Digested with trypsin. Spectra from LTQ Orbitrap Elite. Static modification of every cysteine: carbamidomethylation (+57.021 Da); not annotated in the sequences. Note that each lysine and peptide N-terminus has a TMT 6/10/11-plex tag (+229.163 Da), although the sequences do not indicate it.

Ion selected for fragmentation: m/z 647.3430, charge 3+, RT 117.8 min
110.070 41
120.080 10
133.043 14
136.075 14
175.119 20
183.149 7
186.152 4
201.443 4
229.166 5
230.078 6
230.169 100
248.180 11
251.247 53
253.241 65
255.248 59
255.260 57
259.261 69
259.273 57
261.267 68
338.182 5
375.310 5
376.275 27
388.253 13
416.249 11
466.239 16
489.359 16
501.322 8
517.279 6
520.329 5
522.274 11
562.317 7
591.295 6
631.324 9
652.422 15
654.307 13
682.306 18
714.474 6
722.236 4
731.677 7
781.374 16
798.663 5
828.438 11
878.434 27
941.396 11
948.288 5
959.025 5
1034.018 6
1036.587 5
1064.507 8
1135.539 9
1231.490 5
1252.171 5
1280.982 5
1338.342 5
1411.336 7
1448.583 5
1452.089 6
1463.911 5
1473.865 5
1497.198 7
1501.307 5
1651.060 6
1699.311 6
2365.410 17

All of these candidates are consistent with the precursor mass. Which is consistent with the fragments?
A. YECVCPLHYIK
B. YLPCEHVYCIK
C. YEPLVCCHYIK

A fits best.

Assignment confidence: firm
Annotation: 110.070: H immonium | 133.043: C(cam) immonium | 136.075: Y immonium | 230.169: whole tag | 376.275: y(1) | 489.359: y(2) | 522.274: b(2) | 652.422: y(3) | 654.307: a(3) | 682.306: b(3) | 781.374: b(4) | 941.396: b(5)